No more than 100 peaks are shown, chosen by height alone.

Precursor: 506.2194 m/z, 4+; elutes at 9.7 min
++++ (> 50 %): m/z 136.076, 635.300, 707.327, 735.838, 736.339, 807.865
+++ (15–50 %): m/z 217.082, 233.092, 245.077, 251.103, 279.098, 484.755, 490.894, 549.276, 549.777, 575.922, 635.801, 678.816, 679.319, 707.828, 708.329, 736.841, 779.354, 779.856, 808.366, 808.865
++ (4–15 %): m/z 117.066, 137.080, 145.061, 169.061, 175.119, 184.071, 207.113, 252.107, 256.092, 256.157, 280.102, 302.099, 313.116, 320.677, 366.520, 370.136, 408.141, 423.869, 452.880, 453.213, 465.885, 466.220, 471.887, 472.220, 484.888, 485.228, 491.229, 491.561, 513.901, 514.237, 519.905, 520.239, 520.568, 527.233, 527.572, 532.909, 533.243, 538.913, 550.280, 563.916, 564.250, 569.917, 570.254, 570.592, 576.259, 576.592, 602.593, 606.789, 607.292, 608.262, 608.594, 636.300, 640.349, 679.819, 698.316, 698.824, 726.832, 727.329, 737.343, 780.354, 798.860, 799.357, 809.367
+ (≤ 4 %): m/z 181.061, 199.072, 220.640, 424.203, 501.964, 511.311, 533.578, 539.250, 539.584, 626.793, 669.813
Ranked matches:
1) YDEGSGGSGDEGRDEAHKR: 99%
Mods: none; Formula: C79H120N28O35; Monoisotopic mass: 2020.8471 Da; Explained intensity: 84%; Neutral mass: 2020.848 Da
Marked peaks: 117.066 is internal GS-CO, 136.076 is Y immonium, 137.080 is Y immonium isotope, 145.061 is internal GS, 175.119 is y1, 217.082 is internal DE-CO, 220.640 is y3++, 245.077 is internal DE, 251.103 is a2, 252.107 is a2 isotope, 256.157 is y4++, 279.098 is b2, 280.102 is b2 isotope, 302.099 is internal DEG, 320.677 is y5++, 366.520 is y9+++, 408.141 is b3, 423.869 is y11+++, 424.203 is y11+++ isotope, 452.880 is y12+++, 453.213 is y12+++ isotope, 471.887 is y13+++, 472.220 is y13+++ isotope, 484.755 is y8++, 490.894 is y14+++, 491.229 is y14+++ isotope, 491.561 is y14+++ 2nd isotope, 501.964 is precursor-NH3++++, 511.311 is y4, 519.905 is y15+++, 520.239 is y15+++ isotope, 538.913 is y16+++, 539.250 is y16+++ isotope, 539.584 is y16+++ 2nd isotope, 549.276 is y9++, 549.777 is y9++ isotope, 550.280 is y9++ 2nd isotope, 606.789 is y10++, 607.292 is y10++ isotope, 626.793 is y11-NH3++, 635.300 is y11++, 635.801 is y11++ isotope, 636.300 is y11++ 2nd isotope, 640.349 is y5, 669.813 is y12-H2O++, 678.816 is y12++, 679.319 is y12++ isotope, 679.819 is y12++ 2nd isotope, 698.316 is y13-H2O++, 698.824 is y13-H2O++ isotope, 707.327 is y13++, 707.828 is y13++ isotope, 708.329 is y13++ 2nd isotope, 726.832 is y14-H2O++, 727.329 is y14-NH3++, 735.838 is y14++, 736.339 is y14++ isotope, 736.841 is y14++ 2nd isotope, 737.343 is y14++ 3rd isotope, 779.354 is y15++, 779.856 is y15++ isotope, 780.354 is y15++ 2nd isotope, 798.860 is y16-H2O++, 799.357 is y16-NH3++, 807.865 is y16++, 808.366 is y16++ isotope, 808.865 is y16++ 2nd isotope, 809.367 is y16++ 3rd isotope

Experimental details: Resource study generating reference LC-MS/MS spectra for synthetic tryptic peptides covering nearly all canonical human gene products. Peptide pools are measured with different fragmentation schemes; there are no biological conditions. Sample details: run type: standard. Acquired with HCD fragmentation. Material: synthetic peptides.